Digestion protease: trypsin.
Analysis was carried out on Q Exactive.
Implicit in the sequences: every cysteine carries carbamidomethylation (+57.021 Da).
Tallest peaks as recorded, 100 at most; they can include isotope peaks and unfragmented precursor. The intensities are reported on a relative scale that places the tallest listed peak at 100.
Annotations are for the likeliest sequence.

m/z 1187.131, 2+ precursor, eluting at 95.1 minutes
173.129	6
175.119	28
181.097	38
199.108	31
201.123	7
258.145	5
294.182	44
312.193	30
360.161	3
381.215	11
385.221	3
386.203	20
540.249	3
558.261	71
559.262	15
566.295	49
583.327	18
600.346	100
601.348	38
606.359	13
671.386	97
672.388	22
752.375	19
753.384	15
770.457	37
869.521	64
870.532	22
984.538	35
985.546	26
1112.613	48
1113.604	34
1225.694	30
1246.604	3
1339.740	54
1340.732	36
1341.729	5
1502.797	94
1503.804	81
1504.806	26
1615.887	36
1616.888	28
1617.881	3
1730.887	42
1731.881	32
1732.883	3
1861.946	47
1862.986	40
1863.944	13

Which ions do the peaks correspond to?
a2 at 173.13, y1 at 175.12, PT-H2O internal at 181.10, PT internal at 199.11, b2 at 201.12, IPT-H2O internal at 294.18, IPT internal at 312.19, IMD internal at 360.16, b4-H2O at 381.22, PTIMD internal at 558.26, PTIMD internal isotope at 559.26, y5-NH3 at 583.33, y5 at 600.35, y5 isotope at 601.35, y6 at 671.39, y6 isotope at 672.39, y7 at 770.46, y8 at 869.52, y9 at 984.54, y9 isotope at 985.55, y10 at 1112.61, y11 at 1225.69, y12 at 1339.74, y12 isotope at 1340.73, y12 2nd isotope at 1341.73, y13 at 1502.80, y13 isotope at 1503.80, y13 2nd isotope at 1504.81, y14 at 1615.89, y14 isotope at 1616.89, y14 2nd isotope at 1617.88, y15 at 1730.89, y15 isotope at 1731.88, y15 2nd isotope at 1732.88, y16 at 1861.95

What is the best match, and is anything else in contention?
  SIPTIMDIYNLQDVVAPSQLR | confident

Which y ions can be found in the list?
y1, y5, y6, y7, y8, y9, y10, y11, y12, y13, y14, y15 and y16.

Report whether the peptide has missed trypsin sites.
None present.

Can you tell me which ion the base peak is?
The m/z 600.346 peak is y5, meaning the last 5 residues (PSQLR), charge 1+.

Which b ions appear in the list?
b2.